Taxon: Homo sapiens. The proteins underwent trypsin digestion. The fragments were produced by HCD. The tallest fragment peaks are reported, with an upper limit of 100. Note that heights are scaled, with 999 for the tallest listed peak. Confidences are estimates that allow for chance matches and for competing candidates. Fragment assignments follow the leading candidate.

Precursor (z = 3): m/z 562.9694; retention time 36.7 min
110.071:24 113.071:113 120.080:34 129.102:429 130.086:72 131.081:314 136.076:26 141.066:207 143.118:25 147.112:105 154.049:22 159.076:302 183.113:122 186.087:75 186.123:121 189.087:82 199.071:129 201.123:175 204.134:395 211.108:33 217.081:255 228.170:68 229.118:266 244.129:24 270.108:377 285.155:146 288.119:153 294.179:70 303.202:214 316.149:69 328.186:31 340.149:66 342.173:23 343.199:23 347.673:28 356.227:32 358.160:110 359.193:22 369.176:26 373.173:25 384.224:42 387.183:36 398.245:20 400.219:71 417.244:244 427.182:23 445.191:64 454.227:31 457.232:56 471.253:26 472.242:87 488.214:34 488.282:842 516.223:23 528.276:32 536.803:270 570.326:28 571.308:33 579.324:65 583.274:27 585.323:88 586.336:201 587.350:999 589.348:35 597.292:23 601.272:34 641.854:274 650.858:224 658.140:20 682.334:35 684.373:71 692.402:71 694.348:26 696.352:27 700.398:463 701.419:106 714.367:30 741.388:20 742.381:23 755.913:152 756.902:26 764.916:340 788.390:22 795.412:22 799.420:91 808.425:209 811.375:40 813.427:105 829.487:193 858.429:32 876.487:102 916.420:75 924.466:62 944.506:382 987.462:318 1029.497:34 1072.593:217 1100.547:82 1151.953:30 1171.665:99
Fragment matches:
  147.11 y1
  204.13 y2
  303.20 y3
  417.24 y4
  488.28 y5
  587.35 y6
  294.18 y6++
  829.49 y8
  944.51 y9
  1072.59 y10
  536.80 y10++
  1171.67 y11
  586.34 y11++
  650.86 y12++
  700.40 y13++
  764.92 y14++
  808.43 y15++
  159.08 b2
  288.12 b3
  387.18 b4
  516.22 b5
  858.43 b8
  987.46 b9
  1100.55 b10
  742.38 b14++
  129.10 y1-H2O
  130.09 y1-NH3
  186.12 y2-H2O
  400.22 y4-NH3
  471.25 y5-NH3
  570.33 y6-NH3
  641.85 y12-H2O++
  755.91 y14-H2O++
  799.42 y15-H2O++
  141.07 b2-H2O
  270.11 b3-H2O
  369.18 b4-H2O
  597.29 b6-H2O
  131.08 a2
  359.19 a4
  186.09 AN internal
  189.09 SE-CO internal
  199.07 SE-H2O internal
  201.12 EV-CO internal
  211.11 EV-H2O internal
  217.08 SE internal
  228.17 VK internal
  229.12 EV internal
  244.13 KN(deam) internal
  285.16 VAN internal
  316.15 SEV internal
  328.19 VEV internal
  340.15 EVE-H2O internal
  343.20 VKN(deam) internal
  358.16 EVE internal
  373.17 KN(deam)E internal
  384.22 VANV internal
  445.19 SEVE internal
  457.23 EVEV internal
  472.24 EVKN(deam) internal
Ranked matches:
  ASEVEVKN(deam)EIVANVGK: very strong
Monoisotopic mass: 1685.8836 Da
Mass error: +1.7 ppm
Share of listed intensity explained: 85%
From protein: Leucine-rich repeat flightless-interacting protein 1 (LRRFIP1, Q32MZ4)
Residues: 299-314
Protein's organism: Homo sapiens
Neutral mass: 1685.886 Da
Order taken from the database: none